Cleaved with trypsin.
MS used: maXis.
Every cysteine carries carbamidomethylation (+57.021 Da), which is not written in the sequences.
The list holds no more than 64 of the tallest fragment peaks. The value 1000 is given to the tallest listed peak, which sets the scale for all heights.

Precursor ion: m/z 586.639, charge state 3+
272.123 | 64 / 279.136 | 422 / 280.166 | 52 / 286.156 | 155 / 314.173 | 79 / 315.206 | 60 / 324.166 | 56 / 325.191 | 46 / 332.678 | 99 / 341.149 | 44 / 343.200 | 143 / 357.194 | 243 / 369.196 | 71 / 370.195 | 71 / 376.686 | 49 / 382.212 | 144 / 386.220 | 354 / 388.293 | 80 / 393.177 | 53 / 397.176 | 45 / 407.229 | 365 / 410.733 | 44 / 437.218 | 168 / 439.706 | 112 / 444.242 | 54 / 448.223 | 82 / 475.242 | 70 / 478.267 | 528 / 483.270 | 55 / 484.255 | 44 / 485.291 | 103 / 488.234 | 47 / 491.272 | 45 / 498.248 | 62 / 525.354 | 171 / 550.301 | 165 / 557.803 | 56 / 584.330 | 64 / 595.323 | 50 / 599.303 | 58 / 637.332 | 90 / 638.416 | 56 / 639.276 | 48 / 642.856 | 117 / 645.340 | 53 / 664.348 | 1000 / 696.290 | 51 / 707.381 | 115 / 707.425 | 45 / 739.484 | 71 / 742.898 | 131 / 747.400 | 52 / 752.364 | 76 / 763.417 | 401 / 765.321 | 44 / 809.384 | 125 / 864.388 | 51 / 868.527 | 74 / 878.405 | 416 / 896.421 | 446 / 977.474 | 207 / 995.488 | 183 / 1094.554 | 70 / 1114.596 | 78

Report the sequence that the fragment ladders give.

From precursor m/z 586.639 and charge 3+, the neutral mass comes to 1756.895 Da.

From a start of water plus a proton (19.018), the y ions read from the C-terminal end:
y2 279.136: +260.118 = a mass that would fit L/I + M(+15.99), or P + Y
y3 407.229: +128.093 = K
y4 478.267: +71.038 = A
y5 664.348: +186.081 = W
y6 763.417: +99.069 = V
Gap between the last y ion and the whole peptide (MH+): 994.49 = a gap, left open

From a start of one proton (1.007), the b ions read from the N-terminal end:
b? 437.218: +436.211 = a gap, left open
b? 550.301: +113.083 = L/I
b? 637.332: +87.031 = S
b? 752.364: +115.032 = D
b? 809.384: +57.020 = G
b? 896.421: +87.037 = S
b? 995.488: +99.067 = V
b? 1094.554: +99.066 = V

Partial sequence: [gap 436.211]LSDGSVVWAK[gap 260.118]. Leu and Ile weigh the same, so both are written L.

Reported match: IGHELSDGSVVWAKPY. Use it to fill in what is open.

- IGHE: calculated 436.207, observed 436.211
- PY: calculated 260.116, observed 260.118
Total: 1756.878 Da calculated, 1756.895 Da from the precursor.

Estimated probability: 99%
Marked peaks: 279.136: y2; 286.156: int(VW); 324.166: y5-17^2; 332.678: y5^2; 343.200: int(GSVV); 357.194: int(VWA); 376.686: b7^2; 382.212: y6^2; 386.220: int(WAK); 407.229: y3; 437.218: b4; 439.706: b9-18^2; 478.267: y4; 485.291: int(VWAK); 498.248: b10^2; 550.301: b5; 637.332: b6; 664.348: y5; 752.364: b7; 763.417: y6; 809.384: b8; 878.405: b9-18; 896.421: b9; 977.474: b10-18; 995.488: b10; 1094.554: b11